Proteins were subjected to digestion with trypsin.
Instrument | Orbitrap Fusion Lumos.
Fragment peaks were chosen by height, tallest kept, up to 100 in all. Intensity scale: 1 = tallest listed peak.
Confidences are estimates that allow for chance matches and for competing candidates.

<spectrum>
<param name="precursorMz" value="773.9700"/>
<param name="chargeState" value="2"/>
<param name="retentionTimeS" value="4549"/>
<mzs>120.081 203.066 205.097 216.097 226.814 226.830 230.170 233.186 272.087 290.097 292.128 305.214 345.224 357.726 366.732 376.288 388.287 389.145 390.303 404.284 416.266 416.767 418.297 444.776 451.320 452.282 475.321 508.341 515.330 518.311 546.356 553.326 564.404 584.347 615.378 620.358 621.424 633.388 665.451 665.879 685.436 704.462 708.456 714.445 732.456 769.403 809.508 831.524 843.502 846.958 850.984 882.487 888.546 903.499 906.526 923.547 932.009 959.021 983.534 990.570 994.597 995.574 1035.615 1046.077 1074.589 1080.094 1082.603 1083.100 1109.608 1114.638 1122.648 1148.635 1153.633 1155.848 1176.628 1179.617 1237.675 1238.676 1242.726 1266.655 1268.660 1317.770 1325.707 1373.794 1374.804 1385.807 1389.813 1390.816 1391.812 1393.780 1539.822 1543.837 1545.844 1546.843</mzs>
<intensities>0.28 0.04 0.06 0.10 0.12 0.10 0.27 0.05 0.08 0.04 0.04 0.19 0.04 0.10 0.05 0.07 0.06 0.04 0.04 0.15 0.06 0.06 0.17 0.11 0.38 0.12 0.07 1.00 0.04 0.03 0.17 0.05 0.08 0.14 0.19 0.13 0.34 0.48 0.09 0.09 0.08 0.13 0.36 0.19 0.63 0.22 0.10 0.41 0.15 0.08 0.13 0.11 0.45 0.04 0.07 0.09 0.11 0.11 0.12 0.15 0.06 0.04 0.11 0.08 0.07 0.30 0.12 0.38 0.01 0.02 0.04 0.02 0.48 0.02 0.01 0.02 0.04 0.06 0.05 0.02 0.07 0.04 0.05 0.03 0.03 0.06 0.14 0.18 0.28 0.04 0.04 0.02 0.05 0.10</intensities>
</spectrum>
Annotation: 120.081 (F immonium); 305.214 (tag ion); 451.320 (y1+); 452.282 (b1+); 553.326 (b2+); 564.404 (y2+); 665.451 (y3+); 769.403 (b4+); 882.487 (b5+); 983.534 (b6+); 994.597 (y6+)
Call: [+304.2071]-FTTDLTLK[+304.2071]
Confidence: fairly confident, 90%
Runners-up: -
Calculated monoisotopic mass: 1545.9263 Da
Share of listed intensity explained: 13%
Bond coverage: 6 of 7
Stretches of unproven order: T3-D4
Probable co-eluting peptide: [+304.2071]-LGASVVGFSDSANTSLGK[+304.2071], charge 3, m/z 773.43; its peaks: 475.321 (b2+); 508.341 (y2+); 546.356 (b3+); 621.424 (y3+); 633.388 (b4+); 708.456 (y4+); 732.456 (b5+); 809.508 (y5+); 831.524 (b6+); 888.546 (b7+); 923.547 (y6+); 1035.615 (b8+); 1122.648 (b9+); 1237.675 (b10+)